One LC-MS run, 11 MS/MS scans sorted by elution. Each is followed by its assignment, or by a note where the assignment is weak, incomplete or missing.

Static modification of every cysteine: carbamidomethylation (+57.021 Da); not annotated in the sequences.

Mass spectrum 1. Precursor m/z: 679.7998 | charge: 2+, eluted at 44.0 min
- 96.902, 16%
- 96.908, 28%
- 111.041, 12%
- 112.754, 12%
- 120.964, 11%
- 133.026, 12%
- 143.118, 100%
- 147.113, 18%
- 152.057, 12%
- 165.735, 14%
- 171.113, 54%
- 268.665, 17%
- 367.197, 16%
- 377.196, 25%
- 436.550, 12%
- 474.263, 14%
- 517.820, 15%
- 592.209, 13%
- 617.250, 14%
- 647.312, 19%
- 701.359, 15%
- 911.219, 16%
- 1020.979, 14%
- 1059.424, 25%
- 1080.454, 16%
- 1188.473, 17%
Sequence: AVESCQTTDGYK, favoured, 75%; else other, outside chance, 25%
Precursor neutral mass: 1357.585 Da
Assignments:
- y1, 147.11
- y3, 367.20
- y10, 1188.47
- b2, 171.11
- a2, 143.12

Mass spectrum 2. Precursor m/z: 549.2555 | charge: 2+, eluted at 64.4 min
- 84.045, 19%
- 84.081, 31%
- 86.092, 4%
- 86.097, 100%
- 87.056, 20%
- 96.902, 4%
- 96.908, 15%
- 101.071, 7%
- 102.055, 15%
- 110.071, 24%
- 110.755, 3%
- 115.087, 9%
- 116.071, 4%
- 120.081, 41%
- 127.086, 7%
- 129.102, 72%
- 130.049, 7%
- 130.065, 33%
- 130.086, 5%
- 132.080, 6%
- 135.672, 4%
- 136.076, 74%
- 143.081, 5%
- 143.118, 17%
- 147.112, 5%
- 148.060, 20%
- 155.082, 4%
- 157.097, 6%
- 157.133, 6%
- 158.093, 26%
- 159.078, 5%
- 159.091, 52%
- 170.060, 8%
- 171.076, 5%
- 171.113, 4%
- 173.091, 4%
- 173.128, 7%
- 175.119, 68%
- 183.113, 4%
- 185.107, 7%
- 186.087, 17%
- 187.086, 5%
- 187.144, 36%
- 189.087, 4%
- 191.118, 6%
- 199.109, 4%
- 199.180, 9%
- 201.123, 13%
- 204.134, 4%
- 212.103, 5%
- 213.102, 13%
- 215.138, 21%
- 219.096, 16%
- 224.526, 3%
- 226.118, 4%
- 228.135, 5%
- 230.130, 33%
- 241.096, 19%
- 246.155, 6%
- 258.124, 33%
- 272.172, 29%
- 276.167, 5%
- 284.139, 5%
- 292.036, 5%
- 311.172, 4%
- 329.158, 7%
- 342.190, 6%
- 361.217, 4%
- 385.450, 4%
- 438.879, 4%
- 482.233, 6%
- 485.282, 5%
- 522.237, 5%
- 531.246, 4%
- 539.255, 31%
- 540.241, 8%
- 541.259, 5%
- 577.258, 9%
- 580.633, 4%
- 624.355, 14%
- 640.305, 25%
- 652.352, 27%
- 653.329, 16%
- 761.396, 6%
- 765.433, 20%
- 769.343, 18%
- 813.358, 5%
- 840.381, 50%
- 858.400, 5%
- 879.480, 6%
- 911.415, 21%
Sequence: WAAQTYSDR, secure, 98%
Chemical formula: C48H68N14O16
Monoisotopic mass: 1096.4938 Da
Precursor neutral mass: 1096.496 Da
Order not fixed by the main ion series: Q4-T5, Y6-D8
Assignments:
- y1, 175.12
- y4, 540.24
- y6, 769.34
- y7, 840.38
- y8, 911.42
- b2, 258.12
- b3, 329.16
- y1-17, 158.09
- y4-18, 522.24
- a2, 230.13
- immonium Q-17, 84.05
- immonium Q, 101.07
- immonium Y, 136.08
- immonium W, 159.09

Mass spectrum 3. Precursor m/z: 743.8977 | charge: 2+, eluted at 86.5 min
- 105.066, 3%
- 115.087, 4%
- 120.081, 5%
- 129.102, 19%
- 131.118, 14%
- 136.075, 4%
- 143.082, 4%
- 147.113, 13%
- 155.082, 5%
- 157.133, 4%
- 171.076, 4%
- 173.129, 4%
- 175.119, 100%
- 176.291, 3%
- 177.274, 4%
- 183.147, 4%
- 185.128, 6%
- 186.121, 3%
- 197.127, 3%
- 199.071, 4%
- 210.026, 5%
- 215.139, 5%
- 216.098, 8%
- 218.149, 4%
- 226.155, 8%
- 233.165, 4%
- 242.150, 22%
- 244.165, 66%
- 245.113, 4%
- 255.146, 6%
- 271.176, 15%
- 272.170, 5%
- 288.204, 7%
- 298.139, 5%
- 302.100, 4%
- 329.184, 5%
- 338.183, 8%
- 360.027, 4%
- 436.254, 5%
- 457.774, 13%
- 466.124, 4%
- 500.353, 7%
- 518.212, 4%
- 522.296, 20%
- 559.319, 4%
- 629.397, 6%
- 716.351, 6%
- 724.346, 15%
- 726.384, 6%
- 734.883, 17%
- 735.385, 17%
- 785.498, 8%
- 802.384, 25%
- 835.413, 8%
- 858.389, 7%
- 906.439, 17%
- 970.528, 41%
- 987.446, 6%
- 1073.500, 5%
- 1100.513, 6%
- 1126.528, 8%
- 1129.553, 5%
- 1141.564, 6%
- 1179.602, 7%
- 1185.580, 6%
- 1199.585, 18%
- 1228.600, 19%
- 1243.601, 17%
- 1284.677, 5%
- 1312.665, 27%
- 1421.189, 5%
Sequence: unknown
Precursor neutral mass: 1485.781 Da

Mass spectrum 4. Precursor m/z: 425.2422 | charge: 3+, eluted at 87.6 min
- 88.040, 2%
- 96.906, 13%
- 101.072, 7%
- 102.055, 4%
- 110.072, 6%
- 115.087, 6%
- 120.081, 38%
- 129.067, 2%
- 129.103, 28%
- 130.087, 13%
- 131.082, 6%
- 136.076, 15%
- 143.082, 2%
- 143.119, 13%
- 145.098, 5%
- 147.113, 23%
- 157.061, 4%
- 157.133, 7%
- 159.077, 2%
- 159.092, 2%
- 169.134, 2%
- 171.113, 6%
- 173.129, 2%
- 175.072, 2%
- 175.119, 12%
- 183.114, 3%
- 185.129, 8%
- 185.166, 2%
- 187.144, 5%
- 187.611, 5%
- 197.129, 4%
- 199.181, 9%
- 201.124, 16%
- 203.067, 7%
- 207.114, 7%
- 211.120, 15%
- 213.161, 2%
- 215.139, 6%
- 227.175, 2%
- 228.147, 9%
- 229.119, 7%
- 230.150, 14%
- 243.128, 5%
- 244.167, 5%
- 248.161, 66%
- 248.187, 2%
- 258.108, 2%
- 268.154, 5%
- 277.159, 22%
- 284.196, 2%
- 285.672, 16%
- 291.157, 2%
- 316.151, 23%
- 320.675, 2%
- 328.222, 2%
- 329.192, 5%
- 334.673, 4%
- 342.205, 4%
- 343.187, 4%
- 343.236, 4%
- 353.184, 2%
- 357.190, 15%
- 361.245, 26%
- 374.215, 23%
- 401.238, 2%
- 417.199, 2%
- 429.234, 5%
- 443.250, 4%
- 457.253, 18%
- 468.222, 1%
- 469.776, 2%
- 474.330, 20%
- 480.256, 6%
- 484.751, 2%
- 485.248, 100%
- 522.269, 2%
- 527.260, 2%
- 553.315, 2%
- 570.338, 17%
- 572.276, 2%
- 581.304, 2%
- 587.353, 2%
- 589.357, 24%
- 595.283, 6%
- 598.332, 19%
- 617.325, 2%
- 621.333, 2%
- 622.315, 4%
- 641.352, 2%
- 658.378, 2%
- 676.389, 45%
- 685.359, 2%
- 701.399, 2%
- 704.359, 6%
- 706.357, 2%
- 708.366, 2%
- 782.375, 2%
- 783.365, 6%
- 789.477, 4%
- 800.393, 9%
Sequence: unknown
Precursor neutral mass: 1272.705 Da

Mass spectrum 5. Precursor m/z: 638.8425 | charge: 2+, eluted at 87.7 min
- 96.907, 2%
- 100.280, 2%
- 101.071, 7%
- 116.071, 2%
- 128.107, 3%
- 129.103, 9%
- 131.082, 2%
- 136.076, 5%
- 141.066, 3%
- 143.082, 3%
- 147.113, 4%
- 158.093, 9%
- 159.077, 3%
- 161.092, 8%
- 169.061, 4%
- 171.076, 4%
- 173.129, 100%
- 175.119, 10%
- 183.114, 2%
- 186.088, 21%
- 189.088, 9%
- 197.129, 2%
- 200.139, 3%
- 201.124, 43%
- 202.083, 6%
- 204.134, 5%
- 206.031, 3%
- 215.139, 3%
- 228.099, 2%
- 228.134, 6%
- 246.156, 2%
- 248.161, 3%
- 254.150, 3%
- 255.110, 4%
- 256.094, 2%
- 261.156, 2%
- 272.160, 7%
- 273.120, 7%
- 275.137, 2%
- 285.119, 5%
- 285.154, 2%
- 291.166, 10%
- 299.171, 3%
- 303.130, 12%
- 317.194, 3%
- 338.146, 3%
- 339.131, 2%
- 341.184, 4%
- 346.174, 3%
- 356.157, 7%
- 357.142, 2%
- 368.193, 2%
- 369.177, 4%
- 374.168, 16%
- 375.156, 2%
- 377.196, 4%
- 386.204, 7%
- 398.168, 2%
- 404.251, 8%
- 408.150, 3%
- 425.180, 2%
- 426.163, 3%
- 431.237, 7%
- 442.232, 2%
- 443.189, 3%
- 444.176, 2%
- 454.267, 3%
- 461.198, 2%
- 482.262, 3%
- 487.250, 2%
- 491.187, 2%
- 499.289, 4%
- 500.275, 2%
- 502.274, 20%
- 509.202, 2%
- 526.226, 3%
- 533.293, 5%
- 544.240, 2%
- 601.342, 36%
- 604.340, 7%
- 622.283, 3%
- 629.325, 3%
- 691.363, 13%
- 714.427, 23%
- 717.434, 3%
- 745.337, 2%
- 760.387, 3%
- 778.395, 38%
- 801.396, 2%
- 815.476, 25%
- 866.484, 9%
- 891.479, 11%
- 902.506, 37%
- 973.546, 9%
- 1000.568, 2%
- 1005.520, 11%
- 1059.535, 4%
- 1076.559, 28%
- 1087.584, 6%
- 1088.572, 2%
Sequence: no peptide assigned
Precursor neutral mass: 1275.670 Da

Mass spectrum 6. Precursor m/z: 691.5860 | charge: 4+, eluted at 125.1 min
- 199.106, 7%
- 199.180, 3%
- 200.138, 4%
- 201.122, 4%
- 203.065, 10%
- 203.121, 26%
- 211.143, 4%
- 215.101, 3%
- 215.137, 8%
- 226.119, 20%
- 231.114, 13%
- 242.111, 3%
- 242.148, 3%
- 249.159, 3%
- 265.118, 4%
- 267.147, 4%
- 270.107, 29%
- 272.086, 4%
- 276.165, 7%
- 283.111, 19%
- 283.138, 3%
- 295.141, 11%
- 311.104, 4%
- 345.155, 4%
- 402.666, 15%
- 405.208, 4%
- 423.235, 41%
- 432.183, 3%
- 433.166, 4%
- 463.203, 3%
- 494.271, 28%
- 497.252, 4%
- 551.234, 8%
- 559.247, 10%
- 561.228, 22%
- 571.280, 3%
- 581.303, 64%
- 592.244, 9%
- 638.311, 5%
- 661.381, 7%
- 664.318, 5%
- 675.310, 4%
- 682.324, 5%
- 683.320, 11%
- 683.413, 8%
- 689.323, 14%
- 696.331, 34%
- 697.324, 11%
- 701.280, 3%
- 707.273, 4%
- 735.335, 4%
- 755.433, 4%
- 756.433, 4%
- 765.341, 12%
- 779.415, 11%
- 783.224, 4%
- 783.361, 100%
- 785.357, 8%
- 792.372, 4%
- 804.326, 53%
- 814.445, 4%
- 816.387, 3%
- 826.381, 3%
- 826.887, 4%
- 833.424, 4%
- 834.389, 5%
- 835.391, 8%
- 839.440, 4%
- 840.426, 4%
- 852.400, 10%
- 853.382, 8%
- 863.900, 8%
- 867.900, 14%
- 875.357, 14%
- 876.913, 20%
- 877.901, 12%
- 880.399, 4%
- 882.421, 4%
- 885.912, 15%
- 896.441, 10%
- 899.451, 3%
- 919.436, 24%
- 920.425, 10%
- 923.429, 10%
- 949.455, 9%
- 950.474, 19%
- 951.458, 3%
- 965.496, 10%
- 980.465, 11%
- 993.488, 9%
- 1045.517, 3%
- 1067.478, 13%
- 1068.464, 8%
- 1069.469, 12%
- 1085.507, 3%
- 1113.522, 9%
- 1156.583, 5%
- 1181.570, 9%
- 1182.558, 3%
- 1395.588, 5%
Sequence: MVKPYQGDPQMGHLSTPISDSAFTR, secure, 99%
Chemical formula: C120H187N33O38S2
Monoisotopic mass: 2762.3156 Da
Precursor neutral mass: 2762.315 Da
Order not fixed by the main ion series: M1-V2, K3-G7, P9-H13, T24-R25
Assignments:
- y2, 276.17
- y3, 423.24
- y4, 494.27
- y5, 581.30
- y6, 696.33
- y7, 783.36
- y8, 896.44
- y9, 993.49
- y9^2, 497.25
- y11, 1181.57
- y18^2, 980.47
- b2, 231.11
- b8, 919.44
- b13^2, 735.34
- b15^2, 835.39
- b16^2, 885.91
- y7-18, 765.34
- b15-18^2, 826.38
- b15-17^2, 826.89
- b16-18^2, 876.91
- a2, 203.12
- TP internal, 199.11
- LS internal, 201.12
- SD internal, 203.07
- PI internal, 211.14
- PQ internal, 226.12
- GDP internal, 270.11
- PQMGH internal, 551.23
- PYQGD internal, 561.23
- PQMGHL internal, 664.32

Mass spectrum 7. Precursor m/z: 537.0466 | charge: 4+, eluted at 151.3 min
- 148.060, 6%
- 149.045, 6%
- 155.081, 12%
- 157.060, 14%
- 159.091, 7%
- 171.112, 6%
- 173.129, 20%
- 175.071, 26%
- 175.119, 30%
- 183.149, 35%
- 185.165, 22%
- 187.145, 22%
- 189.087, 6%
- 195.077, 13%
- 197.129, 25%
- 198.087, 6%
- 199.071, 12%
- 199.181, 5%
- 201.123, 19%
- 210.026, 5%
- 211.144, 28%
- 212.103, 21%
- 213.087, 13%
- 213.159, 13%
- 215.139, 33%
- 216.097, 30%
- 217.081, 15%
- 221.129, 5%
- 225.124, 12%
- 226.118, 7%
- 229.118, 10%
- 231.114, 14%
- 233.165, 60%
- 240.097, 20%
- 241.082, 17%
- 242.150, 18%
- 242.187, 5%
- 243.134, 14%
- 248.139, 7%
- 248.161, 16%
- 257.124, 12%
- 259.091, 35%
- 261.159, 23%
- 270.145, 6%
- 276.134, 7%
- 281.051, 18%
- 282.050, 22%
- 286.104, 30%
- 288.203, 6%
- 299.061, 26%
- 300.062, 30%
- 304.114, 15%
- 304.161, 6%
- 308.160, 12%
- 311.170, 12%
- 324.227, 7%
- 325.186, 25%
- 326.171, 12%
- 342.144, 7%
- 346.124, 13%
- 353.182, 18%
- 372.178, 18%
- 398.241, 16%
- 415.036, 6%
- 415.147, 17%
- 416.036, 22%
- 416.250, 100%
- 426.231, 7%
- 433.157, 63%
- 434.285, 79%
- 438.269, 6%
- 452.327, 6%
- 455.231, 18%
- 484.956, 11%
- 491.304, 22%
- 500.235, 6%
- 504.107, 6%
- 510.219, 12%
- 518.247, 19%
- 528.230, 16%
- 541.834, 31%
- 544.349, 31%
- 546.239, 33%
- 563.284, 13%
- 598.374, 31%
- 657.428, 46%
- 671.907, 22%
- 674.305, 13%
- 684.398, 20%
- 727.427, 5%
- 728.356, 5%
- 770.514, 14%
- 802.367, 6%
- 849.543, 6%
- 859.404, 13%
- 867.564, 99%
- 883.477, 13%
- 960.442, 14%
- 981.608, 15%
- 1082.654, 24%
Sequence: SSEELQQFITNPIIKPATK picked at isotope +1, secure, 99%
Chemical formula: C96H158N24O31
Monoisotopic mass: 2143.1525 Da
Precursor neutral mass: 2144.157 Da (M+1 peak)
Order not fixed by the main ion series: P16-A17, T18-K19
Assignments:
- y2, 248.16
- y4, 416.25
- y5, 544.35
- y6, 657.43
- y7, 770.51
- y8, 867.56
- y8^2, 434.29
- y9, 981.61
- y9^2, 491.30
- y10, 1082.65
- y10^2, 541.83
- y11^2, 598.37
- y12^2, 671.91
- b2, 175.07
- b3, 304.11
- b4, 433.16
- b5, 546.24
- b6, 674.31
- b7, 802.37
- y4-18, 398.24
- y8-18, 849.54
- y13-17^2, 727.43
- b2-18, 157.06
- b3-18, 286.10
- b4-18, 415.15
- b5-18, 528.23
- a5, 518.25
- PI-28 internal, 183.15
- IT-28 internal, 187.15
- SE-28 internal, 189.09
- IT-18 internal, 197.13
- TN-18 internal, 198.09
- SE-18 internal, 199.07
- PI internal, 211.14
- NP internal, 212.10
- IT internal, 215.14
- TN internal, 216.10
- SE internal, 217.08
- EL-18 internal, 225.12
- FI-28 internal, 233.17
- EE-18 internal, 241.08
- LQ internal, 242.15
- IK internal, 242.19
- EL internal, 243.13
- QF-28 internal, 248.14
- QQ internal, 257.12
- EE internal, 259.09
- FI internal, 261.16
- PAT internal, 270.15
- QF internal, 276.13
- PII internal, 324.23
- NPI internal, 325.19
- SEE internal, 346.12
- EEL internal, 372.18
- NPII internal, 438.27
- EELQ internal, 500.24

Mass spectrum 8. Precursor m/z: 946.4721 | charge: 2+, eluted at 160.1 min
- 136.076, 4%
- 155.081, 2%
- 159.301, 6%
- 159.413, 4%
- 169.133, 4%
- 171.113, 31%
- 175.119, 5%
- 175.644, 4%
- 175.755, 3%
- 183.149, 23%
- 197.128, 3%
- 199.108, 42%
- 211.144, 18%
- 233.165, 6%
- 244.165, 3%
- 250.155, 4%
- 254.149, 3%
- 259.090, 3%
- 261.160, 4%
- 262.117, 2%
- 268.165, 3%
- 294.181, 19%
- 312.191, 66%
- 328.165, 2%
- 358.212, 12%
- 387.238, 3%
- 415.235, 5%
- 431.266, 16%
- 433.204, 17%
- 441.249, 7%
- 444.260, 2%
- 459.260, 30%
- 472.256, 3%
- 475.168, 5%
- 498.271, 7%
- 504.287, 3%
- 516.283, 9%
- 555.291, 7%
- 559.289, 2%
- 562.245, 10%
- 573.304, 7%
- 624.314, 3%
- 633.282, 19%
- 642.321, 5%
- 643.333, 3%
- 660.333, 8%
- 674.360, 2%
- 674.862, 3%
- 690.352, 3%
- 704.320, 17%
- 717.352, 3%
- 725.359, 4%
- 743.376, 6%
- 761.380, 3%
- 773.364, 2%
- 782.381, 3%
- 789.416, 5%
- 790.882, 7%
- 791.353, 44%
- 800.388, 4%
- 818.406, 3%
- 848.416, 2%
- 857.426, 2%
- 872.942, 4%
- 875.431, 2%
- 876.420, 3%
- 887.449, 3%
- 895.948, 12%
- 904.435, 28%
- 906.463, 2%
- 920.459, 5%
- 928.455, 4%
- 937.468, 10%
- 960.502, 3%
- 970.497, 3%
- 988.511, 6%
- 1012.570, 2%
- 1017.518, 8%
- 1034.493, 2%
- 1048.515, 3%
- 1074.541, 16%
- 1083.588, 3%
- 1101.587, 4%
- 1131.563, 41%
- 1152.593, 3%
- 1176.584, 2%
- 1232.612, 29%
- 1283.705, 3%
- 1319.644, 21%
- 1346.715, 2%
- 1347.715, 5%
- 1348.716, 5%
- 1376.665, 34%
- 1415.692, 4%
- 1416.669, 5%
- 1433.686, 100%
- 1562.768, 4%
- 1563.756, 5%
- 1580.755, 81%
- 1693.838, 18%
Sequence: TPIFGGSTGGLLSAAEREE, secure, 99%
Chemical formula: C81H130N22O30
Monoisotopic mass: 1890.9323 Da
Precursor neutral mass: 1890.930 Da
Order not fixed by the main ion series: R17-E18
Assignments:
- y3, 433.20
- y4, 562.25
- y5, 633.28
- y6, 704.32
- y7, 791.35
- y8, 904.44
- y9, 1017.52
- y10, 1074.54
- y11, 1131.56
- y12, 1232.61
- y13, 1319.64
- y14, 1376.67
- y15, 1433.69
- y15^2, 717.35
- y16, 1580.76
- y16^2, 790.88
- y17, 1693.84
- y18^2, 895.95
- b2, 199.11
- b3, 312.19
- b4, 459.26
- b5, 516.28
- b6, 573.30
- b7, 660.33
- b8, 761.38
- b9, 818.41
- b10, 875.43
- b11, 988.51
- b12, 1101.59
- b18^2, 872.94
- y2-18, 259.09
- y15-17, 1416.67
- b3-18, 294.18
- b4-18, 441.25
- b5-18, 498.27
- b6-18, 555.29
- b7-18, 642.32
- b8-18, 743.38
- b9-18, 800.39
- b11-18, 970.50
- b12-18, 1083.59
- a2, 171.11
- a4, 431.27
- p-18^2, 937.47
- PI-28 internal, 183.15
- PI internal, 211.14
- IF-28 internal, 233.17
- IF internal, 261.16
- FGG internal, 262.12
- PIF internal, 358.21
- PIFG internal, 415.24
- PIFGG internal, 472.26
- PIFGGS internal, 559.29

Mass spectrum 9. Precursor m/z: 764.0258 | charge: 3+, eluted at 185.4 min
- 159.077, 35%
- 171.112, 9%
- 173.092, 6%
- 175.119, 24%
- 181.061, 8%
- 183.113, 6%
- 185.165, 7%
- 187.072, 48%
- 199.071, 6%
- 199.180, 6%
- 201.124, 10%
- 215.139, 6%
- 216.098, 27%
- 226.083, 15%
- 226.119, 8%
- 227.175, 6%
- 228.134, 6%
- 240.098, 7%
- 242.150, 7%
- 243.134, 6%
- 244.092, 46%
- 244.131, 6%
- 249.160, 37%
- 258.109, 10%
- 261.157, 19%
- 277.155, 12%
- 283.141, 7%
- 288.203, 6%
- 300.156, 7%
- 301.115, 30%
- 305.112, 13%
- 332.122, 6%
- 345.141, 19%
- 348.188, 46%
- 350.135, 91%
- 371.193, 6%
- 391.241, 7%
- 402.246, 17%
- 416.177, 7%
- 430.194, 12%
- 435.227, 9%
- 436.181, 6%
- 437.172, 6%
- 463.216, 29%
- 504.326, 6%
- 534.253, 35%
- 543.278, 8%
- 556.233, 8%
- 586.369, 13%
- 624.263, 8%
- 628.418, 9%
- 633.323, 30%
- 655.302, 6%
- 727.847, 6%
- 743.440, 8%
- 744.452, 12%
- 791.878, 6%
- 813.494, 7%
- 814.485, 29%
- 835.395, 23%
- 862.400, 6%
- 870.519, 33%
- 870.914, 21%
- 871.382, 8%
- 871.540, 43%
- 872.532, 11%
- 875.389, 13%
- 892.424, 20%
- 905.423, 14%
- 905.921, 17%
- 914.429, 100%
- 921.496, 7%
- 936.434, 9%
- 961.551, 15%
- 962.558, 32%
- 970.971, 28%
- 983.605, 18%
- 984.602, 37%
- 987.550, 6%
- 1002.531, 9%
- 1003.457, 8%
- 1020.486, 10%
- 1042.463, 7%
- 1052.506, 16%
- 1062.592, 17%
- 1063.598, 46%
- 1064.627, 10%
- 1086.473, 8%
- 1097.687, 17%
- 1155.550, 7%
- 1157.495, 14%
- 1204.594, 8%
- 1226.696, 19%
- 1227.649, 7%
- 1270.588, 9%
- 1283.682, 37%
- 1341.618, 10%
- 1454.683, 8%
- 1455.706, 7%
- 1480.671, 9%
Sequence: GEYLSASQLDALQQMVADSNK + a sodium ion in place of a proton (+21.982 Da) (site open), probable, 90%
Precursor neutral mass: 2289.056 Da
Assignments:
- y2, 261.16
- y3, 348.19
- y5, 534.25
- y6, 633.32
- y8, 892.42
- y9, 1020.49
- y11, 1204.59
- y12, 1341.62
- y13, 1454.68
- y13^2, 727.85
- y14^2, 791.88
- y15^2, 835.40
- y16^2, 870.91
- y17^2, 914.43
- y18^2, 970.97
- y19^2, 1052.51
- b2, 187.07
- b3, 350.14
- b4, 463.22
- b10, 1086.47
- b11, 1157.50
- b12, 1270.59
- y2-17, 244.13
- y8-17, 875.39
- y9-17, 1003.46
- y16-17^2, 862.40
- y17-18^2, 905.42
- y17-17^2, 905.92
- b3-18, 332.12
- a2, 159.08
- a4, 435.23
- VA internal, 171.11
- LS-18 internal, 183.11
- LS internal, 201.12
- SQ internal, 216.10
- QL internal, 242.15
- YL-28 internal, 249.16
- YL internal, 277.16

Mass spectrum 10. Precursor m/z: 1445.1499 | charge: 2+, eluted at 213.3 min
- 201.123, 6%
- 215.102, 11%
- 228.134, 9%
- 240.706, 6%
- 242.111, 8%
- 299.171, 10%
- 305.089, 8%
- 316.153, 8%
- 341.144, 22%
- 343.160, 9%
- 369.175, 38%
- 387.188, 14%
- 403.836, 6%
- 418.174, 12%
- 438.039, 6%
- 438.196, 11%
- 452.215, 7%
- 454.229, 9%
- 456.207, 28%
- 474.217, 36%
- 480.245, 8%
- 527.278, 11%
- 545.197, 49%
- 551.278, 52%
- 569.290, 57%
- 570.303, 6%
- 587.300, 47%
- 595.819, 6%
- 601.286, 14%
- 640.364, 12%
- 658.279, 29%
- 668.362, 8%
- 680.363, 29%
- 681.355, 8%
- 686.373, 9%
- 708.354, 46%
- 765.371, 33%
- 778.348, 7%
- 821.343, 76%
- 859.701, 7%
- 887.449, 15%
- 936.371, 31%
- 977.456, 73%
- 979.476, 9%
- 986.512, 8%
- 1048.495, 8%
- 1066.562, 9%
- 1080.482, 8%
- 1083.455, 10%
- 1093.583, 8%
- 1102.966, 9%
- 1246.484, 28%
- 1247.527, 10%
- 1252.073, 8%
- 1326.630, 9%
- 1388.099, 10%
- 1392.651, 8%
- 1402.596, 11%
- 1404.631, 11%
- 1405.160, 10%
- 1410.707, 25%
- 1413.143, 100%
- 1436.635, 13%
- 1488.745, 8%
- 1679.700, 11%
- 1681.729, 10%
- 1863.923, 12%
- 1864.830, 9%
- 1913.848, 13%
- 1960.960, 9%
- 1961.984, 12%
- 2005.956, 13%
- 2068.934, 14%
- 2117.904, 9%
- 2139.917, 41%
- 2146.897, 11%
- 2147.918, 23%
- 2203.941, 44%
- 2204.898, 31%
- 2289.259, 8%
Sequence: no peptide assigned
Precursor neutral mass: 2888.285 Da

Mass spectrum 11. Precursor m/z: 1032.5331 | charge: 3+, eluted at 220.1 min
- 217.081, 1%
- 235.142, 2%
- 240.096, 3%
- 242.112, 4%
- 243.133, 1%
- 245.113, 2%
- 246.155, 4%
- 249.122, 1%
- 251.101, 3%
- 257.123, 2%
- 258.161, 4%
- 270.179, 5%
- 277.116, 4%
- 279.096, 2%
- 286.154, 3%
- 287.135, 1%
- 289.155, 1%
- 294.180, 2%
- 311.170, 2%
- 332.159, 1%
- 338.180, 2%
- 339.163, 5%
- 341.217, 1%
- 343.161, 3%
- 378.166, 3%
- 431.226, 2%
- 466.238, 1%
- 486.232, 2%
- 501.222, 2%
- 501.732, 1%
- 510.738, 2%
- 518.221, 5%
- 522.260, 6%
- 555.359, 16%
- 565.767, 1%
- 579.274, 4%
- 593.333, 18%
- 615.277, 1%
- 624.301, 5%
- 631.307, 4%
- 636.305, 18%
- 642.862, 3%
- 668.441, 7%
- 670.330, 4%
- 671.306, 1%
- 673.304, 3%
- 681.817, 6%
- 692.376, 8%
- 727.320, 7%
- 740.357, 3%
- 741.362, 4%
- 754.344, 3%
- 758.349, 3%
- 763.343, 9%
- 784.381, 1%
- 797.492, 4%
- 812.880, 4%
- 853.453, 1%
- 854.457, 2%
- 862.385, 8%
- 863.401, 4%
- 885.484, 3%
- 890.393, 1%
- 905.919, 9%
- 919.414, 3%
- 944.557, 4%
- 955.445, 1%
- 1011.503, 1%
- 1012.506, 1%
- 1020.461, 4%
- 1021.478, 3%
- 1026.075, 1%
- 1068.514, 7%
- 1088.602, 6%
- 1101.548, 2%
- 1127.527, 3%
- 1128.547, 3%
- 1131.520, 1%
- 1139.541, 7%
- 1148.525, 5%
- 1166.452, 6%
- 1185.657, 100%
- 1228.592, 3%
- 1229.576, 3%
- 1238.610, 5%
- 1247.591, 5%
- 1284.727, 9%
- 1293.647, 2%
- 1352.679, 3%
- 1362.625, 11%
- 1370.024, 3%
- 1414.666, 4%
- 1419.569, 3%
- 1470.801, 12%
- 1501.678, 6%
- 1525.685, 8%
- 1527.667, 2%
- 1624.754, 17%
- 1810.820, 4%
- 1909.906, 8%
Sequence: HGIDVNPEGTQVDYVWVPGSFEIPLVAR picked at isotope +1, probable, 90%
Chemical formula: C142H212N36O42
Monoisotopic mass: 3093.5560 Da
Precursor neutral mass: 3094.577 Da (M+1 peak)
Order not fixed by the main ion series: H1-V5, P7-G9, G19-S20, P24-V26, A27-R28
Assignments:
- y2, 246.16
- y5, 555.36
- y6, 668.44
- y7, 797.49
- y8, 944.56
- y10, 1088.60
- y11, 1185.66
- y11^2, 593.33
- y12, 1284.73
- y12^2, 642.86
- y13, 1470.80
- b5, 522.26
- b6, 636.31
- b9, 919.41
- b10, 1020.46
- b10^2, 510.74
- b11, 1148.53
- b12, 1247.59
- b12^2, 624.30
- b13, 1362.63
- b13^2, 681.82
- b14, 1525.69
- b14^2, 763.34
- b15, 1624.75
- b15^2, 812.88
- b16, 1810.82
- b16^2, 905.92
- b17, 1909.91
- b17^2, 955.45
- b10-18^2, 501.73
- b11-18^2, 565.77
- b12-18, 1229.58
- b13-17^2, 673.30
- b14-18^2, 754.34
- PGS internal, 242.11
- EI internal, 243.13
- FE-28 internal, 249.12
- DY-28 internal, 251.10
- VW-28 internal, 258.16
- FE internal, 277.12
- DY internal, 279.10
- VW internal, 286.15
- GTQ internal, 287.14
- VNP internal, 311.17
- QVD internal, 343.16
- VDY internal, 378.17
- PGSFE internal, 518.22
- PGSFEI internal, 631.31

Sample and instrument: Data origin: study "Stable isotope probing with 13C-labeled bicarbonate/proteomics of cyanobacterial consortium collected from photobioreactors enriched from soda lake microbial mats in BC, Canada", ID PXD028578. Species sampled: Phormidium sp. OSCR. Cell pellets lysed in SDT buffer with bead beating and heating; FASP tryptic digestion; nanoLC on 50 cm PepMap C18 column, 260 min gradient, Q Exactive Plus Orbitrap; 13C/12C of peptides by Calis-p. Experimental condition: material: cell pellet; treatment: 13C-bicarbonate (2% 13C); setting: stirred photobioreactor, 16:8 h light:dark. For digestion, trypsin was used. Fragmented by HCD.